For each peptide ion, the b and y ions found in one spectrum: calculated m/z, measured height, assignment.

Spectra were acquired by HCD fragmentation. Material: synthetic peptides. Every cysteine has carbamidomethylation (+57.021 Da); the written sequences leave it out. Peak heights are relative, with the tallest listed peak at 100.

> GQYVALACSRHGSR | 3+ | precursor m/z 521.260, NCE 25
688.846   100 y12^2
607.315   48 y11^2
557.780   56 y10^2
522.262   15 y9^2
519.256   1 b5
465.720   8 y8^2
448.219   3 b4
430.201   2 y7^2
349.151   12 b3
186.087   26 b2

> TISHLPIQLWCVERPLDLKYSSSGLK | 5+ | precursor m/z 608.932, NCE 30
1076.067   5 y18^2
1019.525   35 y17^2
1003.594   13 b9
982.557   13 y9
926.485   73 y16^2
890.509   28 b8
869.473   15 y8
846.470   50 y15^2
830.446   23 y21^3
796.936   24 y14^2
762.451   51 b7
760.400   23 y19^3
741.378   100 y7
732.414   18 y13^2
717.714   43 y18^3
680.019   59 y17^3
675.355   13 b11^2
649.367   33 b6
617.993   38 y16^3
578.314   42 y6
564.649   10 y15^3
552.314   93 b5
531.626   3 y14^3
491.782   75 y9^2
491.282   14 y5
445.758   16 b8^2
439.230   26 b4
435.240   19 y8^2
404.250   3 y4
325.187   32 b6^2
260.197   4 y2
215.139   28 b2
147.113   31 y1

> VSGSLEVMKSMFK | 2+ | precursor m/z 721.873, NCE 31
1343.670   15 y12
1296.633   6 b12
1256.638   25 y11
1199.616   8 y10
1149.564   4 b11
1112.584   24 y9
1018.524   5 b10
999.500   62 y8
931.492   2 b9
870.458   57 y7
803.397   4 b8
771.389   54 y6
672.339   100 y12^2
640.349   29 y5
628.823   45 y11^2
600.312   15 y10^2
575.286   3 b11^2
573.288   20 b6
556.796   15 y9^2
512.254   39 y4
509.766   1 b10^2
500.254   9 y8^2
444.245   7 b5
435.732   1 y7^2
425.222   10 y3
331.161   20 b4
294.181   36 y2
244.129   6 b3
187.108   38 b2
147.113   39 y1